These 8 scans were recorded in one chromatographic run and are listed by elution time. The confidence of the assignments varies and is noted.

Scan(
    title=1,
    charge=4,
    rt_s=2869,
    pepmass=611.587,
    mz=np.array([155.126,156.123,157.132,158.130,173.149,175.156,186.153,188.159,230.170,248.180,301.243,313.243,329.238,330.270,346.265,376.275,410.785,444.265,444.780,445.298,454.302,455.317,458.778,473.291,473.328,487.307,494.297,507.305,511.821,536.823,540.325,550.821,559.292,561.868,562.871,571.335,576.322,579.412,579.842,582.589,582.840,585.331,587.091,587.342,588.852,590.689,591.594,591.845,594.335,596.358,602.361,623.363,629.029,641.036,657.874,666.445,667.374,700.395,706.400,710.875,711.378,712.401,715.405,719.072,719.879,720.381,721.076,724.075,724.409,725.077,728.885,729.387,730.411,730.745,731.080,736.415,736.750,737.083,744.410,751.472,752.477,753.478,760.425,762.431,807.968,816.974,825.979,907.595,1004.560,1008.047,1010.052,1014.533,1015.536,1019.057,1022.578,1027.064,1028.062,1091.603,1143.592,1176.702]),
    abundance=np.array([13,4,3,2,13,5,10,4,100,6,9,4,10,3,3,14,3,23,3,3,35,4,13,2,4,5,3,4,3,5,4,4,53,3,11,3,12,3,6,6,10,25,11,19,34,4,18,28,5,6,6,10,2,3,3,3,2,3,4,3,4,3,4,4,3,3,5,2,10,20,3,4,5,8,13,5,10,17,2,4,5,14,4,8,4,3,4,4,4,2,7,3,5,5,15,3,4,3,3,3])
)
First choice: [TMT6plex]-VDDK[TMT6plex]PSS[Phospho]PGDSSK[TMT6plex]K[TMT6plex] (prob. 0.99)
Modified residues: a TMT 6/10/11-plex tag on the N-terminus, a TMT 6/10/11-plex tag on K4, phosphorylation on S7, a TMT 6/10/11-plex tag on K13 and a TMT 6/10/11-plex tag on K14
Chemical formula: C91[13C]16H180N21[15N]4O36P
Calculated mass: 2442.3179 Da
Fragment annotation: 230.17 intact tag | 301.24 a1+ | 329.24 b1+ | 376.28 y1+ | 410.79 y3++ | 444.27 b2+ | 445.30 y4-H2O++ | 454.30 y4++ | 458.78 b4++ | 507.31 b5++ | 540.33 y6++ | 550.82 b6++ | 559.29 b3+ | 579.84 y7-H2O++ | 585.33 b7-H3PO4++ | 587.09 parent-H3PO4++++ | 587.34 parent-H3PO4++++ iso1 | 588.85 y7++ | 623.36 y8-H3PO4++ | 715.41 y10-H3PO4++ | 719.88 b10-H3PO4++ | 720.38 b10-H3PO4++ iso1 | 907.60 y4+ | 1176.70 y7+

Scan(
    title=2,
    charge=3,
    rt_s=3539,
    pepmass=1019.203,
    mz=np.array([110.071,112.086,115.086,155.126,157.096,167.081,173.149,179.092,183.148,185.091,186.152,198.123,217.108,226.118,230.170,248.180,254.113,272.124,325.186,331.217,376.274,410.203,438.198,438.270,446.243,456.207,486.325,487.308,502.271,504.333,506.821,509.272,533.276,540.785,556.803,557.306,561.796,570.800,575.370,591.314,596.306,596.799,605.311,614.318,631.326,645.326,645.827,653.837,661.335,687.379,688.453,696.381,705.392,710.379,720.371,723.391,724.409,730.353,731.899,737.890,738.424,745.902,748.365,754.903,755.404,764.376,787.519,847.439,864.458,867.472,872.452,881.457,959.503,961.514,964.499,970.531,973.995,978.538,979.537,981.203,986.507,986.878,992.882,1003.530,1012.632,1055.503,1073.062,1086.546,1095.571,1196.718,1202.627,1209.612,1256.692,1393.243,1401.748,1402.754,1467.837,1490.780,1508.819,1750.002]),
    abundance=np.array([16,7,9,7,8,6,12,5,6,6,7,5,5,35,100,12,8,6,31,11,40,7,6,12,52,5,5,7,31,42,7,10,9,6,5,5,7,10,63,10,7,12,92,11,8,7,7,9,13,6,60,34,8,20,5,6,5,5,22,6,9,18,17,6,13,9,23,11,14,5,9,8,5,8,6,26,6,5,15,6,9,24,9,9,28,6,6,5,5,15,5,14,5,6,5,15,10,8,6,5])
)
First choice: [TMT6plex]-TDSQSVRHS[Phospho]PIAPSSPSPQVLAQK[TMT6plex] (prob. 0.99)
Modified residues: a TMT 6/10/11-plex tag on the N-terminus, phosphorylation on S9 and a TMT 6/10/11-plex tag on K24
Chemical formula: C123[13C]8H218N35[15N]2O44P
Calculated mass: 3054.5905 Da
Fragment annotation: 110.07 Imm-H | 112.09 Imm-R-NH3 | 157.10 int. PS-CO | 167.08 int. PS-H2O | 185.09 int. PS | 198.12 int. PQ-CO | 226.12 int. PQ | 230.17 intact tag | 254.11 int. PSS-H2O | 272.12 int. PSS | 325.19 int. PQV | 331.22 b1+ | 376.27 y1+ | 410.20 int. PSPQ | 438.27 int. PQVL | 446.24 b2+ | 456.21 int. PSSPS | 486.33 y2-H2O+ | 487.31 y2-NH3+ | 502.27 b7++ | 504.33 y2+ | 506.82 y7++ | 509.27 int. PSPQV | 533.28 b3+ | 561.80 b8-H2O++ | 570.80 b8++ | 575.37 y3+ | 605.31 b9-H3PO4++ | 653.84 b10-H3PO4++ | 661.34 b4+ | 688.45 y4+ | 710.38 b11-H3PO4++ | 720.37 a5+ | 730.35 b5-H2O+ | 745.90 b12-H3PO4++ | 748.37 b5+ | 787.52 y5+ | 847.44 b6+ | 881.46 b15-H3PO4++ | 986.51 b7-NH3+ | 1003.53 b7+ | 1012.63 y7+ | 1196.72 y9+ | 1209.61 b9-H3PO4+ | 1256.69 y22-H3PO4++ | 1467.84 y12+ | 1490.78 b12-H3PO4+

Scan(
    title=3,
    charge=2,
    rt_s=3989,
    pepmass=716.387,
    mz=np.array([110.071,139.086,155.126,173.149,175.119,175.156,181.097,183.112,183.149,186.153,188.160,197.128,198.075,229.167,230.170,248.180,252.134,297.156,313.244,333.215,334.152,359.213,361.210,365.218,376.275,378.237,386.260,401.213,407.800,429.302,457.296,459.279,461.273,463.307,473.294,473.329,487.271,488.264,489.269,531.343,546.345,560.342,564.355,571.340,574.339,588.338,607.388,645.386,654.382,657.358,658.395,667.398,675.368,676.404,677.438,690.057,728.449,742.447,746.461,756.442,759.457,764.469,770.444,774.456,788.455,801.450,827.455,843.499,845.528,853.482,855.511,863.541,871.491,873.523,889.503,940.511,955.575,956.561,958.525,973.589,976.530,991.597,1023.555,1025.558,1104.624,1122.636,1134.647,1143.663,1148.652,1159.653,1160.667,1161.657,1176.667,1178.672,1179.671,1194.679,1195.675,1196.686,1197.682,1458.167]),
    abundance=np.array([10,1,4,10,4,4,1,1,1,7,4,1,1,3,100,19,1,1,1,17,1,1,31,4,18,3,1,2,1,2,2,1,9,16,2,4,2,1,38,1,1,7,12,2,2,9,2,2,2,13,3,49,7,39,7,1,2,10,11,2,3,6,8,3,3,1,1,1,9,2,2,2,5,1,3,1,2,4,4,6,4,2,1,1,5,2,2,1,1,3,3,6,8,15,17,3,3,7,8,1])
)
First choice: [TMT6plex]-MAAAT[Phospho]LTSK[TMT6plex] (prob. 0.95)
Modified residues: a TMT 6/10/11-plex tag on the N-terminus, phosphorylation on T5 and a TMT 6/10/11-plex tag on K9
Chemical formula: C53[13C]8H109N12[15N]2O20PS
Calculated mass: 1430.7610 Da
Fragment annotation: 230.17 intact tag | 333.22 a1+ | 361.21 b1+ | 376.28 y1+ | 463.31 y2+ | 546.35 y3-H2O+ | 564.36 y3+ | 657.36 b5-H3PO4+ | 667.40 parent-H3PO4++ | 677.44 y4+ | 770.44 b6-H3PO4+ | 871.49 b7-H3PO4+ | 958.53 b8-H3PO4+ | 973.59 y8-H3PO4+

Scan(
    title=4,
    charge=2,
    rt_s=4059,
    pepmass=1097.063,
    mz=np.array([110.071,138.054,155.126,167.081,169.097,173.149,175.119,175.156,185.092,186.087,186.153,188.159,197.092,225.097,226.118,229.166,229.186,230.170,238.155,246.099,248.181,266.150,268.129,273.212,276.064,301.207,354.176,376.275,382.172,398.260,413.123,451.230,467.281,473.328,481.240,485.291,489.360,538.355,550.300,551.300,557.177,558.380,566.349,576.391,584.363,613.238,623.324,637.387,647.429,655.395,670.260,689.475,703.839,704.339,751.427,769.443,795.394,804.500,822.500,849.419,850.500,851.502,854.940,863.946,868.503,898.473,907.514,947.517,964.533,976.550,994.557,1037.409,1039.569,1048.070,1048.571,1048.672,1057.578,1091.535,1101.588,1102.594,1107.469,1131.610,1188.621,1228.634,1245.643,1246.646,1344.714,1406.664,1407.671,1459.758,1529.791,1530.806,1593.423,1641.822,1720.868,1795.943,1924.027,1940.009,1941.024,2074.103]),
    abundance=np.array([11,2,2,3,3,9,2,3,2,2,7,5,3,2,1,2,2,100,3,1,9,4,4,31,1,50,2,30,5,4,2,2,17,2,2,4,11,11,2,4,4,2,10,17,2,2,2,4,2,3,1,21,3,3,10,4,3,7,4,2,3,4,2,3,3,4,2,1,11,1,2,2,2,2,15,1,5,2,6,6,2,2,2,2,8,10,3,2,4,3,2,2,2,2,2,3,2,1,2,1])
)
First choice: [TMT6plex]-APS[Phospho]VANVGSHC[Carbamidomethyl]DLSLK[TMT6plex] (prob. 0.99)
Modified residues: a TMT 6/10/11-plex tag on the N-terminus, phosphorylation on S3, carbamidomethylation on C11 and a TMT 6/10/11-plex tag on K16
Chemical formula: C85[13C]8H156N23[15N]2O31PS
Calculated mass: 2192.1066 Da
Fragment annotation: 110.07 Imm-H | 186.09 int. AN | 225.10 int. SH | 230.17 intact tag | 273.21 a1+ | 276.06 int. C[Carbamidomethyl]D | 301.21 b1+ | 376.28 y1+ | 398.26 b2+ | 413.12 int. HC[Carbamidomethyl]D | 467.28 b3-H3PO4+ | 489.36 y2+ | 558.38 y3-H2O+ | 566.35 b4-H3PO4+ | 576.39 y3+ | 623.32 y9++ | 637.39 b5-H3PO4+ | 689.48 y4+ | 703.84 b12-H3PO4++ | 704.34 b12-H3PO4++ iso1 | 751.43 b6-H3PO4+ | 804.50 y5+ | 850.50 b7-H3PO4+ | 907.51 b8-H3PO4+ | 964.53 y6+ | 994.56 b9-H3PO4+ | 1048.07 parent-H3PO4++ | 1101.59 y7+ | 1102.59 y7+ iso1 | 1131.61 b10-H3PO4+ | 1188.62 y8+ | 1245.64 y9+ | 1246.65 y9+ iso1 | 1344.71 y10+ | 1406.66 b12-H3PO4+ | 1529.79 y12+ | 1530.81 y12+ iso1

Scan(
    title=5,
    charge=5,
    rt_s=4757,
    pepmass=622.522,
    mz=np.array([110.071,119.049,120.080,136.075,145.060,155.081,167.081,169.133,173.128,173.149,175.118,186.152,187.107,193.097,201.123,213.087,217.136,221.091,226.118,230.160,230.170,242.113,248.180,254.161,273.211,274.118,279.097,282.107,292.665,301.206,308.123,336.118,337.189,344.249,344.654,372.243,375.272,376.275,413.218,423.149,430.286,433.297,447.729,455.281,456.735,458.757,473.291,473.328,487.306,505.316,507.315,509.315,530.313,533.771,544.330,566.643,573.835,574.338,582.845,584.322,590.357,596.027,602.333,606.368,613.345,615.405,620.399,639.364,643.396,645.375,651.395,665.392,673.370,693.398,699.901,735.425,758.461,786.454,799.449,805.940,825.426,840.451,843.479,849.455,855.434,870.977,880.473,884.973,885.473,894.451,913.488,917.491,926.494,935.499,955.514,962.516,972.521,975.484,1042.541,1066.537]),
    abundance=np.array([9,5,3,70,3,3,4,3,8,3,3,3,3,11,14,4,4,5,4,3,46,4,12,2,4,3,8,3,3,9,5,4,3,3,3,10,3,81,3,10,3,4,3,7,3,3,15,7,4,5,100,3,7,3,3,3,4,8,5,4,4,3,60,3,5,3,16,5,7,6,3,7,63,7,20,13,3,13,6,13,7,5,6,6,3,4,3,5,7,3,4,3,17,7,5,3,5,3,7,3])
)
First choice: [TMT6plex]-AATEALGEK[TMT6plex]S[Phospho]PDSATVSGYDIMK[TMT6plex] (prob. 0.99)
Modified residues: a TMT 6/10/11-plex tag on the N-terminus, a TMT 6/10/11-plex tag on K9, phosphorylation on S10 and a TMT 6/10/11-plex tag on K23
Chemical formula: C123[13C]12H222N28[15N]3O47PS
Calculated mass: 3107.5706 Da
Fragment annotation: 136.08 Imm-Y | 145.06 int. SG | 173.13 int. TV-CO | 187.11 int. VS | 193.10 int. GY-CO | 201.12 int. TV | 213.09 int. PD | 221.09 int. GY | 230.17 intact tag | 254.16 y2++ | 273.21 a1+ | 279.10 int. YD | 301.21 b1+ | 308.12 int. SGY | 336.12 int. GYD | 344.25 a2+ | 372.24 b2+ | 376.28 y1+ | 423.15 int. SGYD | 455.28 b3-H2O+ | 473.29 b3+ | 487.31 int. EK[TMT6plex] | 507.32 y2+ | 544.33 int. GEK[TMT6plex] | 574.34 a4+ | 584.32 b4-H2O+ | 602.33 b4+ | 620.40 y3+ | 645.38 a5+ | 665.39 b9++ | 673.37 b5+ | 699.90 b10-H3PO4++ | 735.43 y4+ | 758.46 a6+ | 786.45 b6+ | 805.94 b12-H3PO4++ | 843.48 b7+ | 849.46 b13-H3PO4++ | 880.47 y5-H2O+ | 884.97 b14-H3PO4++ | 885.47 b14-H3PO4++ iso1 | 935.50 b15-H3PO4++ | 955.51 y6+ | 972.52 b8+ | 975.48 b15-H2O++ | 1042.54 y7+

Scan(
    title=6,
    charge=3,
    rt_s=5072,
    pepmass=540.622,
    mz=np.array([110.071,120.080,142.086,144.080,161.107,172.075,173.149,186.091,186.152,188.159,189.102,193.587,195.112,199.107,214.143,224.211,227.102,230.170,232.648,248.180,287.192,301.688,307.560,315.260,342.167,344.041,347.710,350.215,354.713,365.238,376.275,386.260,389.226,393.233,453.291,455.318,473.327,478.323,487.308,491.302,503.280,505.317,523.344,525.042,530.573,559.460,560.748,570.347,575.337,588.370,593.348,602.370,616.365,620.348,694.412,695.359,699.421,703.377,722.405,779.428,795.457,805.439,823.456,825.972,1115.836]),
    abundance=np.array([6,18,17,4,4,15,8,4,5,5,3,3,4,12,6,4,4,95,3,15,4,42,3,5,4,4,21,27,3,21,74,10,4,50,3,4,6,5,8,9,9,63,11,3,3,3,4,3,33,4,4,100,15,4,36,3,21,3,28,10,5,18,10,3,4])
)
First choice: [TMT6plex]-YLSFT[Phospho]PPEK[TMT6plex] (prob. 0.85); else [TMT6plex]-YLS[Phospho]FTPPEK[TMT6plex] (prob. 0.15)
Modified residues: a TMT 6/10/11-plex tag on the N-terminus, phosphorylation on T5 and a TMT 6/10/11-plex tag on K9
Chemical formula: C68[13C]8H117N12[15N]2O22P
Calculated mass: 1618.8414 Da
Fragment annotation, taking the likeliest candidate: 120.08 Imm-F | 195.11 int. PP | 199.11 int. PE-CO | 227.10 int. PE | 230.17 intact tag | 301.69 y3++ | 350.22 y4++ | 365.24 a1+ | 376.28 y1+ | 393.23 b1+ | 478.32 a2+ | 487.31 y2-H2O+ | 505.32 y2+ | 575.34 b3-H2O+ | 593.35 b3+ | 602.37 y3+ | 699.42 y4+ | 722.41 b4-H2O+ | 823.46 b5-H3PO4+

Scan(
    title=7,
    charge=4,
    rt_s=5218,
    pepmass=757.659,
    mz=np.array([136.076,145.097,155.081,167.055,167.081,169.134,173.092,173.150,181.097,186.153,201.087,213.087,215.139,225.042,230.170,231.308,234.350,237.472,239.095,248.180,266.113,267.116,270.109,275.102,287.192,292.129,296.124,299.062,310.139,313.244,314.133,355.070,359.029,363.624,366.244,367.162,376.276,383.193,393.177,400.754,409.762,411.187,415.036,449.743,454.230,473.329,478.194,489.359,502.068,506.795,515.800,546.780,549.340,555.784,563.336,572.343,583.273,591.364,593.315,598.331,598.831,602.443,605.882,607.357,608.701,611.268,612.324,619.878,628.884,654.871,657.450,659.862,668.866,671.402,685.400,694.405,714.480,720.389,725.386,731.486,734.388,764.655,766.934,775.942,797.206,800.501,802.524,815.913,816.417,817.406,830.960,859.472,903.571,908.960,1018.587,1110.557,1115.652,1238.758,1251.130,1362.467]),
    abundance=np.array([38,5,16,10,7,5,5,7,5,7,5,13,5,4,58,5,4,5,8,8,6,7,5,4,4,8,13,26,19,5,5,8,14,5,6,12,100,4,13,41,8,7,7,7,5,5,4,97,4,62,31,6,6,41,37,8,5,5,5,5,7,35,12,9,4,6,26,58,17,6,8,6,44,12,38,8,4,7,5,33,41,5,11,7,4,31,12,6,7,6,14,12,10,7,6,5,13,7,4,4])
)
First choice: [TMT6plex]-GSK[TMT6plex]S[Phospho]PDLLMYQGPPDTAEIIK[TMT6plex] (prob. 0.80); else [TMT6plex]-GS[Phospho]K[TMT6plex]SPDLLMYQGPPDTAEIIK[TMT6plex] (prob. 0.20)
Fragment annotation, taking the likeliest candidate: 136.08 Imm-Y | 145.10 int. TA-CO | 155.08 int. GP | 173.09 int. TA | 201.09 int. AE | 213.09 int. PD | 230.17 intact tag | 287.19 b1+ | 292.13 int. YQ | 296.12 int. PDT-H2O | 310.14 int. PPD | 314.13 int. PDT | 366.24 b3++ | 367.16 int. GPPD | 376.28 y1+ | 400.75 b4-H3PO4++ | 411.19 int. PPDT | 449.74 b4++ | 489.36 y2+ | 506.80 b6-H3PO4++ | 546.78 b6-H2O++ | 555.78 b6++ | 563.34 b7-H3PO4++ | 602.44 y3+ | 611.27 int. PPDTAE | 612.32 b7++ | 619.88 b8-H3PO4++ | 659.86 b8-H2O++ | 668.87 b8++ | 685.40 b9-H3PO4++ | 725.39 b9-H2O++ | 731.49 b3+ | 734.39 b9++ | 766.93 b10-H3PO4++ | 800.50 b4-H3PO4+ | 802.52 y5+ | 815.91 b10++ | 816.42 b10++ iso1 | 830.96 b11-H3PO4++ | 859.47 b12-H3PO4++ | 903.57 y6+ | 1110.56 b6+ | 1115.65 y8+ | 1238.76 b8-H3PO4+

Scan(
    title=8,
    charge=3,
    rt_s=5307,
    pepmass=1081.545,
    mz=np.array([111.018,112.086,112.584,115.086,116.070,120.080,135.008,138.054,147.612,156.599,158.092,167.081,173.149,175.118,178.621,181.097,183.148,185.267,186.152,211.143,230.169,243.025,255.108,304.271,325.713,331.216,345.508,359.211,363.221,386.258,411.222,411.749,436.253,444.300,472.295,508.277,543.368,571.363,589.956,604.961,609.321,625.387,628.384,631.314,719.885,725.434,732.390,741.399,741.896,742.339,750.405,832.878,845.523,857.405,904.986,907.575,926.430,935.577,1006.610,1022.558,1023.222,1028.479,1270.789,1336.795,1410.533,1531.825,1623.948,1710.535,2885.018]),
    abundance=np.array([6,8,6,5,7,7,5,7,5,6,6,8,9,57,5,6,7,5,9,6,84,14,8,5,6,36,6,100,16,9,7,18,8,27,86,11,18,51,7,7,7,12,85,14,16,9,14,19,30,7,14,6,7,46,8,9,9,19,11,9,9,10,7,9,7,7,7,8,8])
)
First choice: [TMT6plex]-ELVGPPLAETVFT[Phospho]PK[TMT6plex]TS[Phospho]PENVQDR (prob. 0.55); else [TMT6plex]-ELVGPPLAET[Phospho]VFTPK[TMT6plex]TS[Phospho]PENVQDR (prob. 0.35); else [TMT6plex]-ELVGPPLAET[Phospho]VFT[Phospho]PK[TMT6plex]TSPENVQDR (prob. 0.05)
Fragment annotation, taking the likeliest candidate: 112.09 Imm-R-NH3 | 120.08 Imm-F | 158.09 y1-NH3+ | 175.12 y1+ | 183.15 int. PL-CO | 211.14 int. PL | 230.17 intact tag | 331.22 a1+ | 359.21 b1+ | 411.22 int. PLAE | 444.30 a2+ | 472.30 b2+ | 508.28 int. PPLAE | 543.37 a3+ | 571.36 b3+ | 609.32 int. PPLAET | 628.38 b4+ | 631.31 y5+ | 725.43 b5+ | 741.40 y11-H3PO4++ | 741.90 y11-H3PO4++ iso1 | 742.34 y6-H2O+ | 857.41 y7+ | 907.58 a7+ | 926.43 y8-H3PO4+ | 935.58 b7+ | 1006.61 b8+

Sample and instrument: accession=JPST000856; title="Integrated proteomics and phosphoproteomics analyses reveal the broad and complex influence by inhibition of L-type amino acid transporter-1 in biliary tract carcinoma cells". Origin (species): Homo sapiens. Sample conditions: strain: HuCCT1; material: biliary tract cancer cells; extract: IMAC phosphopeptide enrichment. The protease here was trypsin. These spectra were measured on Q Exactive.